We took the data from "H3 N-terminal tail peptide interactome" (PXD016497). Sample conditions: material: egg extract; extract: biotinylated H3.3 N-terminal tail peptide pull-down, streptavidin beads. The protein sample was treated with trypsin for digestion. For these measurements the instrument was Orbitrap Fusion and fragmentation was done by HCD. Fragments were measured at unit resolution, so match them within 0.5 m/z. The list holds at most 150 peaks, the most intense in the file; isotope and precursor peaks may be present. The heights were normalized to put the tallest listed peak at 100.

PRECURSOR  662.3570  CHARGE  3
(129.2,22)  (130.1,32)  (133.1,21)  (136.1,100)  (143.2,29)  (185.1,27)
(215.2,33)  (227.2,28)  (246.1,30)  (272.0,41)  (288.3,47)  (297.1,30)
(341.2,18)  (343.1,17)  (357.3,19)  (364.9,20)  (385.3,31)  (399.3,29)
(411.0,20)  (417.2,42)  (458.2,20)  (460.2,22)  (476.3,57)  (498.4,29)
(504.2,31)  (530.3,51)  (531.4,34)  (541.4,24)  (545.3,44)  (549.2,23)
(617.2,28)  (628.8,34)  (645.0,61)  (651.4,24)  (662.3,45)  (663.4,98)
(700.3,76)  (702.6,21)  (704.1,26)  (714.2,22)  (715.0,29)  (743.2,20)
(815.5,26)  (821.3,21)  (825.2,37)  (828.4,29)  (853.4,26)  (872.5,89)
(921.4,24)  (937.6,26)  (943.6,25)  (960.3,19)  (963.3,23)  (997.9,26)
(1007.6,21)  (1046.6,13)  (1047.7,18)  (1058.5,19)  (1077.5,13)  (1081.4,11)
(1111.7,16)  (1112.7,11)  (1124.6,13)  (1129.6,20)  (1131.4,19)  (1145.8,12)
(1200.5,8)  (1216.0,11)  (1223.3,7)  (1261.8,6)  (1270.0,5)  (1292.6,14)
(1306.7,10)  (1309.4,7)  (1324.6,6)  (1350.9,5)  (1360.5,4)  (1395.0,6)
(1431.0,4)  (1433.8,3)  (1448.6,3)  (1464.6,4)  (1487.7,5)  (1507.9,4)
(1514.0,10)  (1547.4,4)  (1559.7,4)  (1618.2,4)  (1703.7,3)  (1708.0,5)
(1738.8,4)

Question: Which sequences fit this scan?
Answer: AAELIASSLADAGDGLIELR (confidence 99%)

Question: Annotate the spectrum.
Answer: 288.3: y(2); 417.2: y(3); 530.3: y(4); 700.3: y(6); 815.5: y(7); 872.5: y(8); 943.6: y(9); 1058.5: y(10); 1129.6: y(11); 1487.7: y(15); 143.2: b(2); 272.0: b(3); 385.3: b(4); 498.4: b(5); 743.2: b(8); 1324.6: b(15)-H2O; 828.4: a(9)

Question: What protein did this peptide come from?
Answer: Prohibitin (phb1.L, Q7ZYF7), residues 220 to 239.

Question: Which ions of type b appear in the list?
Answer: b2, b3, b4, b5 and b8.